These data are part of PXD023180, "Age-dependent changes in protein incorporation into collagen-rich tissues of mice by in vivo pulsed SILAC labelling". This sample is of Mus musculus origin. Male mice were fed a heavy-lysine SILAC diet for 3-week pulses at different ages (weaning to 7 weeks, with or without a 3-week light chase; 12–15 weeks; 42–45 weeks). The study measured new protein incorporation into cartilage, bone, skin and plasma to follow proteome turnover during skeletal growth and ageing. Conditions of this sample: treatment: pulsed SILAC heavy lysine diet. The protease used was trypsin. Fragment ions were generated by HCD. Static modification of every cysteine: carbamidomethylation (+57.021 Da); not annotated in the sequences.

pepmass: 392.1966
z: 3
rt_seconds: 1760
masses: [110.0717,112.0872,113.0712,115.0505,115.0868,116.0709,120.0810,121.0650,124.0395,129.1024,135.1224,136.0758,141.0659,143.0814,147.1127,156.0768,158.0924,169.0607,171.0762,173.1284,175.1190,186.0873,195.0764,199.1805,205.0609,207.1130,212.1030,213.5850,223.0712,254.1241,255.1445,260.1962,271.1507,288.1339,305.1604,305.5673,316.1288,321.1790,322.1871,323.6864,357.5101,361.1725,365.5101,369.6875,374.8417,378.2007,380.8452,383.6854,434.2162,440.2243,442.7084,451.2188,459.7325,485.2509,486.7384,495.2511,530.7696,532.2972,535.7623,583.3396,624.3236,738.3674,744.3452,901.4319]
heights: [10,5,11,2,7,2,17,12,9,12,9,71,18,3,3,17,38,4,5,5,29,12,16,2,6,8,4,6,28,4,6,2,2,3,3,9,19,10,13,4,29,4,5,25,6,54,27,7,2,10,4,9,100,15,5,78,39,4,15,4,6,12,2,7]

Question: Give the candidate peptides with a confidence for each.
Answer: NAAYNRYFR (near certain)

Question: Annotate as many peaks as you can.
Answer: 112.09 -> imm(R-NH3) | 115.09 -> internal AA-CO | 120.08 -> imm(F) | 136.08 -> imm(Y) | 143.08 -> internal AA | 158.09 -> a2 | 169.06 -> b2-NH3 | 175.12 -> y1 | 186.09 -> b2 | 271.15 -> internal NR | 305.16 -> y2-NH3 | 321.18 -> y4²⁺ | 322.19 -> y2 | 369.69 -> y5-NH3²⁺ | 378.20 -> y5²⁺ | 434.22 -> internal YNR | 451.22 -> y6-NH3²⁺ | 459.73 -> y6²⁺ | 485.25 -> y3 | 486.74 -> y7-NH3²⁺ | 495.25 -> y7²⁺ | 530.77 -> y8²⁺ | 624.32 -> y4-NH3 | 738.37 -> y5-NH3 | 901.43 -> y6-NH3

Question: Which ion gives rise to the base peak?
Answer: The identity of the m/z 459.7325 peak is y6²⁺: the last 6 residues (YNRYFR), charge 2+.

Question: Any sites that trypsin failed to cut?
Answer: 1 (after R6).

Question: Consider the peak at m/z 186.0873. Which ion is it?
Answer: The ion observed at m/z 186.0873 is b2. It represents the first 2 residues (NA), charge 1+.